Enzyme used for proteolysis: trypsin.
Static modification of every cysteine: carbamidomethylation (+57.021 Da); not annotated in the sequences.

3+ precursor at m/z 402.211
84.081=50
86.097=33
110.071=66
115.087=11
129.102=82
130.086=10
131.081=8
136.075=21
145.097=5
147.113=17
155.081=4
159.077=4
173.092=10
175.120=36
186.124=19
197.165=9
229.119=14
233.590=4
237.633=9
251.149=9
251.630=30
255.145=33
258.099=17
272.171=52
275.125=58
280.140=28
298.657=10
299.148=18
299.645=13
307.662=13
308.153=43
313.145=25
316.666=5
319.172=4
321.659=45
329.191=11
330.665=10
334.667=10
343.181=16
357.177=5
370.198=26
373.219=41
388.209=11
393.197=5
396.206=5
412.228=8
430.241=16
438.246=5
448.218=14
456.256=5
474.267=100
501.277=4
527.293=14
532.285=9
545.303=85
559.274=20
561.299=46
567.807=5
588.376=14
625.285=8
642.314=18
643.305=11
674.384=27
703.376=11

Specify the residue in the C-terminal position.
Arginine (R).

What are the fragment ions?
y1 +R (175.12), y2 +P (272.17), y3 +T (373.22), y4 +T (474.27), y5 +A (545.30), y7 +GT (703.38), b2 +HH (275.13), b3 +L (388.21), b4^2+ +N (251.63), b5 +G (559.27), b5^2+ (280.14), b6^2+ +T (330.67), y2-NH3 (255.15), y4-H2O (456.26), y5-H2O (527.29), y7-H2O^2+ (343.18), b3-H2O (370.20), b6-H2O (642.31), b6-H2O^2+ (321.66), b7-H2O^2+ (357.18), prec-H2O^3+ (396.21), int. GT-CO (131.08), int. TA-CO (145.10), int. TA-H2O (155.08), int. GT (159.08), int. TA (173.09), int. HL (251.15), immonium L/I (86.10), immonium H (110.07)

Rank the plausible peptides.
HHLNGTATTPR (0.99)

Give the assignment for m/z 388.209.
m/z 388.209 is assigned as b3, that is, the first 3 residues (HHL), charge 1+.

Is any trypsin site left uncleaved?
No site was missed.

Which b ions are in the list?
b2, b3, b4, b5 and b6.